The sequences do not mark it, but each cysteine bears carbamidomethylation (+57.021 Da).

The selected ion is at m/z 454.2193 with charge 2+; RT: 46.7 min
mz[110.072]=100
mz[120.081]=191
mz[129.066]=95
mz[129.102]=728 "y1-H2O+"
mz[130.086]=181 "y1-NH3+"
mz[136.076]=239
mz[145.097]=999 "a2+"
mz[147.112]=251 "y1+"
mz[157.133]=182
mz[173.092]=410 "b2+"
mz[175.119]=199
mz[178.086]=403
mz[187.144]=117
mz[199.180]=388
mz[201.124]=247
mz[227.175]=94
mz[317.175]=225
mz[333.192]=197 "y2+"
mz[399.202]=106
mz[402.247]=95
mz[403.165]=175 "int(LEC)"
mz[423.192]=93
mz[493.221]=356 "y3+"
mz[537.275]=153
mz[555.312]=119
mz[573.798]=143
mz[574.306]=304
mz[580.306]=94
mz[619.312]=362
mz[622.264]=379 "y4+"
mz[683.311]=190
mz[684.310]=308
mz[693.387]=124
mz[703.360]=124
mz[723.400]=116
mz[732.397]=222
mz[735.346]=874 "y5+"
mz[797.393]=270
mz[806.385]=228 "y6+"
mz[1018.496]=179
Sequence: TALECWK - confident
Modifications: only the fixed ones
Calculated monoisotopic mass: 906.4269 Da
Share of listed intensity explained: 47%
Backbone bonds with an ion: 6 of 6
Protein match: GH18077p (Dmel\CG6614, Q9VKG0)
Position in protein: 1004-1010
Residues the ladder does not order: none

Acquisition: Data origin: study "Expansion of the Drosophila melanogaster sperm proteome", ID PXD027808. Material from Drosophila melanogaster was analysed. Recorded for this sample: strain: w1118; material: sperm from seminal vesicles; time: 7 days old; medium: cornmeal medium. The proteins had been digested by trypsin. Data were collected on Q Exactive.